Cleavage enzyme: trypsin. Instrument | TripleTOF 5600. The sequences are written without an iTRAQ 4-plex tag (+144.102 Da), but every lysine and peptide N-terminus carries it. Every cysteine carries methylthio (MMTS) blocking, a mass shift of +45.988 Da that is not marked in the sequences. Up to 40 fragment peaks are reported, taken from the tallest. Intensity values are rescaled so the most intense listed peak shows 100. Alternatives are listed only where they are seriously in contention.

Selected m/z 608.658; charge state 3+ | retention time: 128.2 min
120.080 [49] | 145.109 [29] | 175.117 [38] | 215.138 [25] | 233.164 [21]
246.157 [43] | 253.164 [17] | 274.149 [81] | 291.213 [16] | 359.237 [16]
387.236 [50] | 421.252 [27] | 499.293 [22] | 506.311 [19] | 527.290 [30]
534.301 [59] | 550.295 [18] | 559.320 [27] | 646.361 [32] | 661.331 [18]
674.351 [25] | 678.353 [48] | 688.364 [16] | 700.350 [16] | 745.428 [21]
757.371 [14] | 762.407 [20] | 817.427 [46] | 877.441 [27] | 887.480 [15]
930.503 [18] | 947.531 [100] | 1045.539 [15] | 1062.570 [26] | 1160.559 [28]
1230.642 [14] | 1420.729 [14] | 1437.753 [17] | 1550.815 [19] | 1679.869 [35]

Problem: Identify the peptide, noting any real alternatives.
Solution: EIFIDDLRQEFVR
Confidence: secure, 99%
Runners-up: none

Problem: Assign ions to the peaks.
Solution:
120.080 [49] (imm F) | 145.109 [29] (cleaved tag) | 175.117 [38] (y1) | 215.138 [25] (?) | 233.164 [21] (?)
246.157 [43] (a1) | 253.164 [17] (?) | 274.149 [81] (b1) | 291.213 [16] (?) | 359.237 [16] (a2)
387.236 [50] (b2) | 421.252 [27] (y3) | 499.293 [22] (?) | 506.311 [19] (a3) | 527.290 [30] (internal-LRQE)
534.301 [59] (b3) | 550.295 [18] (y4) | 559.320 [27] (?) | 646.361 [32] (?) | 661.331 [18] (y5-17)
674.351 [25] (?) | 678.353 [48] (y5) | 688.364 [16] (?) | 700.350 [16] (?) | 745.428 [21] (?)
757.371 [14] (?) | 762.407 [20] (b5) | 817.427 [46] (y6-17) | 877.441 [27] (b6) | 887.480 [15] (?)
930.503 [18] (y7-17) | 947.531 [100] (y7) | 1045.539 [15] (y8-17) | 1062.570 [26] (y8) | 1160.559 [28] (y9-17)
1230.642 [14] (?) | 1420.729 [14] (y11-17) | 1437.753 [17] (y11) | 1550.815 [19] (b11) | 1679.869 [35] (?)

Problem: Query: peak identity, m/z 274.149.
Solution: Ion: b1. m/z: 274.149. Corresponds to the first residue (E), charge 1+.